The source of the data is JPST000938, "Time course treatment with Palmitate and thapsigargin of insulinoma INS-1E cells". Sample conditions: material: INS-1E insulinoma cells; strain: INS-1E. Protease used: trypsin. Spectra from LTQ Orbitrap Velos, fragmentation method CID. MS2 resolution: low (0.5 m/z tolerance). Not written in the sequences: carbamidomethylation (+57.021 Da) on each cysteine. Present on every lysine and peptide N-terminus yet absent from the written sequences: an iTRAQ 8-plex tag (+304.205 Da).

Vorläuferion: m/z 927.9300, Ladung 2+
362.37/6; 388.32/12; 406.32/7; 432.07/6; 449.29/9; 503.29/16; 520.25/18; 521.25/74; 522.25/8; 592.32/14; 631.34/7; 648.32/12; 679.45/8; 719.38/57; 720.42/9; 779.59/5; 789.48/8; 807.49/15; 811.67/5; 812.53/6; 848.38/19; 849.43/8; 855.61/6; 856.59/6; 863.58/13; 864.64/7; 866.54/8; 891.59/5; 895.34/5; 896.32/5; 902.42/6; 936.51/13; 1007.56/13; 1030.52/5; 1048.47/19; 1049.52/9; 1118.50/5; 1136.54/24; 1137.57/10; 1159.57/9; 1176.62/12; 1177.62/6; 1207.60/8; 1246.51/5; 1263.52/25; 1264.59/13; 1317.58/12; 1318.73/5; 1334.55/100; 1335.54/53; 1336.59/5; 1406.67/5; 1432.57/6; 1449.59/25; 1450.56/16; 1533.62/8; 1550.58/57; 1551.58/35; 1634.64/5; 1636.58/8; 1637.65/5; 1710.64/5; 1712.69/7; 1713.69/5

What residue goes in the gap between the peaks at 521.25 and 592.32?
They sit 71.07 apart, and that matches alanine (A) (residue mass 71.04).

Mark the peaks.
449.29 [y3] | 520.25 [y4] | 648.32 [y5] | 719.38 [y6] | 848.38 [y7] | 1048.47 [y9] | 1176.62 [y10] | 1263.52 [y11] | 1334.55 [y12] | 1449.59 [y13] | 406.32 [b1] | 521.25 [b2] | 592.32 [b3] | 679.45 [b4] | 807.49 [b5] | 936.51 [b6] | 1007.56 [b7] | 1136.54 [b8] | 1207.60 [b9] | 1406.67 [b11] | 631.34 [y5-NH3] | 902.42 [y8-NH3] | 1030.52 [y9-H2O] | 1159.57 [y10-NH3] | 1246.51 [y11-NH3] | 1432.57 [y13-NH3] | 503.29 [b2-H2O] | 789.48 [b5-H2O] | 1118.50 [b8-H2O] | 1317.58 [y12-NH3 or b10-H2O] | 522.25 [b2 13C] | 720.42 [y6 13C] | 849.43 [y7 13C] | 1049.52 [y9 13C] | 1137.57 [b8 13C] | 1177.62 [y10 13C] | 1264.59 [y11 13C] | 1335.54 [y12 13C] | 1450.56 [y13 13C]

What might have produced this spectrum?
TDASQEAEAQANCR
Confidence: firm